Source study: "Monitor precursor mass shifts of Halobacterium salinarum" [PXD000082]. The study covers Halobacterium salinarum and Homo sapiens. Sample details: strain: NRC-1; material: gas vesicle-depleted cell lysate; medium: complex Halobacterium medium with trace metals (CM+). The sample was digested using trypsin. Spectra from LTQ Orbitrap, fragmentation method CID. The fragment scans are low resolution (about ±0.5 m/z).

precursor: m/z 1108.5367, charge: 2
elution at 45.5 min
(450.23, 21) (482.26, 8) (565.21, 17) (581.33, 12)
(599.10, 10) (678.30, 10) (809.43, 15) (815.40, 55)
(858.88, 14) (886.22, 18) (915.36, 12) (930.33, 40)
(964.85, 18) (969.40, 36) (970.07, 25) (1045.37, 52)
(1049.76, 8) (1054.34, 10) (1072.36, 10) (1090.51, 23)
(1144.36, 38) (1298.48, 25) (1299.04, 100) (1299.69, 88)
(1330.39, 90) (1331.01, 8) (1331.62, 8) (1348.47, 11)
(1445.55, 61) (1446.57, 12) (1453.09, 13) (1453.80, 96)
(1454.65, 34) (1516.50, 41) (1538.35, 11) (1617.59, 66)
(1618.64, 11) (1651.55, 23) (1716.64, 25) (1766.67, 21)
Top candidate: ATDVLVTADWVDDHLDQFR - 99%
Mods: none; Elemental formula: C98H146N26O33; Error: +1.9 ppm; Share of listed intensity explained: 59%; Bond coverage: 14 of 18; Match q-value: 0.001; Cleavage: one end was not made by the enzyme; Order not shown by the fragments: A1-D3, Q17-R19
Annotation:
(450.23, 21) [y3] (482.26, 8) [b5-H2O] (565.21, 17) [y4] (581.33, 12) [b6-H2O]
(599.10, 10) [b6] (678.30, 10) [y5] (809.43, 15) [y13^2] (815.40, 55) [y6]
(858.88, 14) [y14^2] (886.22, 18) [b9] (915.36, 12) [y15^2] (930.33, 40) [y7]
(964.85, 18) [y16^2] (969.40, 36) [?] (970.07, 25) [?] (1045.37, 52) [y8]
(1049.76, 8) [?] (1054.34, 10) [b10-H2O] (1072.36, 10) [b10] (1090.51, 23) [?]
(1144.36, 38) [y9] (1298.48, 25) [?] (1299.04, 100) [?] (1299.69, 88) [?]
(1330.39, 90) [y10] (1331.01, 8) [?] (1331.62, 8) [?] (1348.47, 11) [?]
(1445.55, 61) [y11] (1446.57, 12) [y11+i] (1453.09, 13) [?] (1453.80, 96) [?]
(1454.65, 34) [?] (1516.50, 41) [y12] (1538.35, 11) [?] (1617.59, 66) [y13]
(1618.64, 11) [y13+i] (1651.55, 23) [b15] (1716.64, 25) [y14] (1766.67, 21) [b16]